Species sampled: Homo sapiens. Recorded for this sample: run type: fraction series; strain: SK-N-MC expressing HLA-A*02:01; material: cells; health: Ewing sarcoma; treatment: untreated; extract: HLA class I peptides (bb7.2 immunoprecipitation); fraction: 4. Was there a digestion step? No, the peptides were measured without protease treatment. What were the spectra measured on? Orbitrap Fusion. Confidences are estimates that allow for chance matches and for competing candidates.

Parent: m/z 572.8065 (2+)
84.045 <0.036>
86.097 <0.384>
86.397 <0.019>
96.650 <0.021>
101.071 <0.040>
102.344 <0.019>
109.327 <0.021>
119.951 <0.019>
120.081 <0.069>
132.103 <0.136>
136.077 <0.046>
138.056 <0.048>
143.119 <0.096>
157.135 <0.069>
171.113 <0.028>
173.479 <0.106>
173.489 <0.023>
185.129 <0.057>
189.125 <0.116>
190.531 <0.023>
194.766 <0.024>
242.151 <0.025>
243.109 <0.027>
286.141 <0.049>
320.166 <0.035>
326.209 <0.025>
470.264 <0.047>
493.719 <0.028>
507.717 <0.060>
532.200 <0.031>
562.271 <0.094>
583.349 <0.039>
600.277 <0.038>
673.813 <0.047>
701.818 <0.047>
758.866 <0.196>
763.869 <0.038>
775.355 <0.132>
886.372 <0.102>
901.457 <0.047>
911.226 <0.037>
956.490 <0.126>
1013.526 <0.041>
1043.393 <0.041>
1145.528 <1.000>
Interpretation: ALLGDIGGQMGL (weak); else ALLGDLGGQMGL (weak)
I/L variants: identical fragment masses.
Precursor neutral mass: 1143.598 Da
Annotated peaks (top candidate):
mz,ion
132.103,y1+ +L
189.125,y2+ +G
320.166,y3+ +M
562.271,y6+ +GGQ
185.129,b2+ +AL
470.264,b5+ +LGD
583.349,b6+ +I
956.490,b10+
171.113,y2-H2O+
157.135,a2+
243.109,internal GGQ
286.141,internal LGD
84.045,imm. Q-NH3
86.097,imm. L/I
101.071,imm. Q